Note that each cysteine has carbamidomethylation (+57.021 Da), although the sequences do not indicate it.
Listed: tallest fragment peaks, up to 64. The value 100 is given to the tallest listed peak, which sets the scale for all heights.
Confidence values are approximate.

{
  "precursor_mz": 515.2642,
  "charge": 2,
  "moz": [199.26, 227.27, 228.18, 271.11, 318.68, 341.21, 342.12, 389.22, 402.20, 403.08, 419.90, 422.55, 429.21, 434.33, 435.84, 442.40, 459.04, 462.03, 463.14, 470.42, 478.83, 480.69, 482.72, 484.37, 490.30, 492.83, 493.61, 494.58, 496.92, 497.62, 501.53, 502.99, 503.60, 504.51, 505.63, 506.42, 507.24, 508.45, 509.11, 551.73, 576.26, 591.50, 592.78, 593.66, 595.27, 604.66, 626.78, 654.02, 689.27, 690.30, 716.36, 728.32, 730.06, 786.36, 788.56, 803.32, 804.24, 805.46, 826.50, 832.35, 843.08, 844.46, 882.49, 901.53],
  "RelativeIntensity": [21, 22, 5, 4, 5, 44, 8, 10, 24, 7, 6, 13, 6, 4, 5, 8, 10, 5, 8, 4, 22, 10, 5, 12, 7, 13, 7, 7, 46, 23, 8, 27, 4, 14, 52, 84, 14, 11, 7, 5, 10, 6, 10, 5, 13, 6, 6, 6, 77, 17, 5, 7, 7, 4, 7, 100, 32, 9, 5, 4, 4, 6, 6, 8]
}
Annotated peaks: {"y7": 689.27, "y8 +N": 803.32, "y8^2": 402.20, "y9^2 +I": 459.04, "b2 +II": 227.27, "b3 +N": 341.21, "y8-17": 786.36, "a2": 199.26, "prec-18^2": 506.42, "y7 iso1": 690.30, "y8 iso1": 804.24}
Matches:
- IINPGGDDTK (very likely)
Chemical formula: C43H72N12O17; Theoretical neutral mass: 1028.5138 Da; Share of listed intensity explained: 45%; Backbone bonds with an ion: 3 of 9; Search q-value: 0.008; Protein match: AAA+ ATPase domain-containing protein (KP509_30G008600, A0A8T2QZW6); Organism: Ceratopteris richardii

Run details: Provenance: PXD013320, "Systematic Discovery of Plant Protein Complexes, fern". The analysed material came from Ceratopteris richardii. Digestion: trypsin. Note that the instrument was Orbitrap Fusion. MS2 resolution: low (0.5 m/z tolerance).